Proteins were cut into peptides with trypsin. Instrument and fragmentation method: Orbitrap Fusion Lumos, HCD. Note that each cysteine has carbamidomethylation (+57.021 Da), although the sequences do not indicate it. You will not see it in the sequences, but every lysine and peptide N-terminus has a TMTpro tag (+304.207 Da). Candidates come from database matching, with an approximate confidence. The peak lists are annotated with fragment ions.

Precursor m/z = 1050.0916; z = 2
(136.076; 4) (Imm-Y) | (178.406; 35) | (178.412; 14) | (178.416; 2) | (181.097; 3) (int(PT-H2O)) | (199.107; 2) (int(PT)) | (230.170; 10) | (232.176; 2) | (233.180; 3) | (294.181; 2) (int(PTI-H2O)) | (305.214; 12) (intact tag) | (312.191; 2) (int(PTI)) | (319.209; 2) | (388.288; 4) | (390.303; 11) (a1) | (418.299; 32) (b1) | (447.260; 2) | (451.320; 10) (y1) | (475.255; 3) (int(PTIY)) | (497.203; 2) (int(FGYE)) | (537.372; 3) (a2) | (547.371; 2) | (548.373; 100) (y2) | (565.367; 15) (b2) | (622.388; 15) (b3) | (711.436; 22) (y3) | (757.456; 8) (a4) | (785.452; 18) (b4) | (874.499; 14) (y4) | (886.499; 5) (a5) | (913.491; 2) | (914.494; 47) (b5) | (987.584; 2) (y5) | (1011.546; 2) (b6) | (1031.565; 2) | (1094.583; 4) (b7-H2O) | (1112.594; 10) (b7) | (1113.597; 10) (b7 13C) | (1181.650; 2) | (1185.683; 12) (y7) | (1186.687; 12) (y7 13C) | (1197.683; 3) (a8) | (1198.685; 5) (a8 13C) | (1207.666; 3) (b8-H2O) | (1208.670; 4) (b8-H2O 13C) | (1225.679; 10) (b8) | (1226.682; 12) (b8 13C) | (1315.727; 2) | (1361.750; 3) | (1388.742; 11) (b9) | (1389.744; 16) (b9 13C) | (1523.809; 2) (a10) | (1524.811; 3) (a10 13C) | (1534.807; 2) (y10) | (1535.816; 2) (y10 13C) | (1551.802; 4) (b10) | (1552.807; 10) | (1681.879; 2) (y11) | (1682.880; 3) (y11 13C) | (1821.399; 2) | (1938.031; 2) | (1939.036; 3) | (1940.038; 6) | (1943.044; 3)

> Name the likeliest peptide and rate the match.
LFGYEPTIYYPK
Reliability: 99%

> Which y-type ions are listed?
y1, y2, y3, y4, y5, y7, y10 and y11.

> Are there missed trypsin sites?
None present.

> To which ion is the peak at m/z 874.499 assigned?
At m/z 874.499 the ion is y4, which denotes the last 4 residues (YYPK), charge 1+.

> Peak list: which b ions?
b1, b2, b3, b4, b5, b6, b7, b8, b9 and b10.